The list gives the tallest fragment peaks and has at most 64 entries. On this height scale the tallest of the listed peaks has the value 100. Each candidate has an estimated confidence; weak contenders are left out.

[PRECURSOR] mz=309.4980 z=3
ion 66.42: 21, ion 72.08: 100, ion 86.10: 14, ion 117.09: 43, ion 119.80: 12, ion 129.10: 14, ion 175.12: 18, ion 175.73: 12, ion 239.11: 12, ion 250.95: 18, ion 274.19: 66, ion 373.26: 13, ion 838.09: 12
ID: THGNSGVVR
Reliability: 0.98
Not ruled out: none
Modifications: none
Elemental formula: C37H63N15O13
Calculated mass: 925.4730 Da
Mass error: -0.9 ppm
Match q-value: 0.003
Marked peaks:
ion 66.42: 21 [none], ion 72.08: 100 [imm. V], ion 86.10: 14 [none], ion 117.09: 43 [none], ion 119.80: 12 [none], ion 129.10: 14 [none], ion 175.12: 18 [y1+], ion 175.73: 12 [none], ion 239.11: 12 [b2+], ion 250.95: 18 [none], ion 274.19: 66 [y2+], ion 373.26: 13 [y3+], ion 838.09: 12 [none]

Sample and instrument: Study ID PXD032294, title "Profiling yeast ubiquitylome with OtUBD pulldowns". Species: Saccharomyces cerevisiae. Yeast grown in YPD to mid-log phase and lysed by cryogrinding with NEM. Lysate was native or urea-denatured, then pulled down with OtUBD or control resin and eluted with glycine pH 2.5. Proteins were MMTS-alkylated, trypsin-digested and analysed by LC-MS/MS on a Q Exactive. The sample: material: whole cell lysate, affinity pulldown eluate; medium: YPD; time: mid-exponential phase. The protein sample was treated with trypsin for digestion. Instrument = Q Exactive.